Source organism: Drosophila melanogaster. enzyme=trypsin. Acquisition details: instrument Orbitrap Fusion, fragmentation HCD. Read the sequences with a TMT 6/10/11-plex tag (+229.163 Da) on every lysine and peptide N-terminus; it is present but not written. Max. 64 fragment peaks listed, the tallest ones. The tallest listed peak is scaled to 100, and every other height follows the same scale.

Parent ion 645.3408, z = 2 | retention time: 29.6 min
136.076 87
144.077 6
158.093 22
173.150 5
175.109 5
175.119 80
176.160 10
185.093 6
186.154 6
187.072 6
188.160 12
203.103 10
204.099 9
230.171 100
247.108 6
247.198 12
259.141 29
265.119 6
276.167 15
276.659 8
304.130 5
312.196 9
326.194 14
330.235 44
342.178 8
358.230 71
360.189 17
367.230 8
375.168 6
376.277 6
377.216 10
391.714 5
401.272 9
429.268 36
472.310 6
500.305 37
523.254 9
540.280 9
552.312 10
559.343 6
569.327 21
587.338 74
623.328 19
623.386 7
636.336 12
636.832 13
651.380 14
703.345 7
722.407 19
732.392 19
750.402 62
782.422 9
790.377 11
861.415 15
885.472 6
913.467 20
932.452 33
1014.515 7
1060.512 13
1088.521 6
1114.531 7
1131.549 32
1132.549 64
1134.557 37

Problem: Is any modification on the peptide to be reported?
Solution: Modifications to report: none.

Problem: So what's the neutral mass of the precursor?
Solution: Neutral mass: 1288.667 Da; formula: (m/z − 1.00728) × 2.

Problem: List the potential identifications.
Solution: {"QAASYYTTR": "99%"}

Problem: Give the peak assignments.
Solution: [(175.119, "y1"), (276.167, "y2"), (377.216, "y3"), (540.280, "y4"), (703.345, "y5"), (790.377, "y6"), (861.415, "y7"), (932.452, "y8"), (358.230, "b1"), (429.268, "b2"), (500.305, "b3"), (587.338, "b4"), (750.402, "b5"), (913.467, "b6"), (1014.515, "b7"), (158.093, "y1-NH3"), (259.141, "y2-NH3"), (360.189, "y3-NH3"), (523.254, "y4-NH3"), (569.327, "b4-H2O"), (732.392, "b5-H2O"), (330.235, "a1"), (401.272, "a2"), (472.310, "a3"), (559.343, "a4"), (722.407, "a5"), (885.472, "a6"), (636.336, "precursor-H2O 2+"), (636.832, "precursor-NH3 2+"), (175.109, "TT-CO internal"), (185.093, "TT-H2O internal"), (203.103, "TT internal"), (247.108, "YT-H2O internal"), (265.119, "YT internal"), (136.076, "Y immonium"), (230.171, "tag ion")]

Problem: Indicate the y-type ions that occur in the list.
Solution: y1, y2, y3, y4, y5, y6, y7 and y8.

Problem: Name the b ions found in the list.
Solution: b1, b2, b3, b4, b5, b6 and b7.

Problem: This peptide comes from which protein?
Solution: 4-hydroxyphenylpyruvate dioxygenase (Hpd, Q9VPF3), residues 31 to 39.